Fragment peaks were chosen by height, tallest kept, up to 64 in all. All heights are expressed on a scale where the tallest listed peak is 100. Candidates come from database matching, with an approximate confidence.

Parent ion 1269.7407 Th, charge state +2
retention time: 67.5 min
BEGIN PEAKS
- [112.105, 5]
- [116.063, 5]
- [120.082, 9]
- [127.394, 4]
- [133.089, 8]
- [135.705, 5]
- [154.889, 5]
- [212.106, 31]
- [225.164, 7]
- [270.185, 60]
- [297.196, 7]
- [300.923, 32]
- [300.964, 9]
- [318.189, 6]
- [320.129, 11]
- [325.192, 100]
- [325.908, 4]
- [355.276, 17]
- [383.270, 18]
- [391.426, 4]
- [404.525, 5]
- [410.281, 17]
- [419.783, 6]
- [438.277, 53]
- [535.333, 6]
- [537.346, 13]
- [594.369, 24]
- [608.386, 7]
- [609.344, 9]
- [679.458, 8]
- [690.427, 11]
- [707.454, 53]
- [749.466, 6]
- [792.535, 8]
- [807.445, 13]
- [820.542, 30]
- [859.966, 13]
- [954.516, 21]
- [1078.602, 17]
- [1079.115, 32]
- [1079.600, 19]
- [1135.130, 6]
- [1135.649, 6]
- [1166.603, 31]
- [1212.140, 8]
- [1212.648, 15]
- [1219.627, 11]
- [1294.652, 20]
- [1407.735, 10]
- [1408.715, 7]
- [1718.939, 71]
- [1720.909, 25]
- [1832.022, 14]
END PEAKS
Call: VGIIPNIIPLTLGAPDFPTPDHIK (90%)
Calculated mass: 2537.4257 Da | Explained intensity: 69% | Cleavages seen: 11 of 23 | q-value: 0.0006 | Precursor neutral mass: 2537.467 Da
Assignments: imm(F) = 120.082 | PN internal = 212.106 | b3 = 270.185 | IPN internal = 325.192 | a4 = 355.276 | b4 = 383.270 | IIPN internal = 438.277 | PNIIP internal = 535.333 | b6 = 594.369 | y5 = 609.344 | a7 = 679.458 | b7-NH3 = 690.427 | b7 = 707.454 | y7 = 807.445 | b8 = 820.542 | y16++ = 859.966 | y8 = 954.516 | y20++ = 1078.602 | y10 = 1166.603 | y11-H2O = 1219.627 | y12 = 1294.652 | y13 = 1407.735 | y16 = 1718.939 | y17 = 1832.022

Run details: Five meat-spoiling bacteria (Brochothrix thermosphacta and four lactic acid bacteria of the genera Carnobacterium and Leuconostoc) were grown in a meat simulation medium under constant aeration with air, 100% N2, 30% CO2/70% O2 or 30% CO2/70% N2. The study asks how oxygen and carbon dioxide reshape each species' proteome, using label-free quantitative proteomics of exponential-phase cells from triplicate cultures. Conditions of this sample: material: bacterial cells; medium: meat simulation medium; time: exponential growth phase. Proteins were cut into peptides with trypsin. The fragmentation method was HCD, and the measurements were made on Q Exactive HF-X.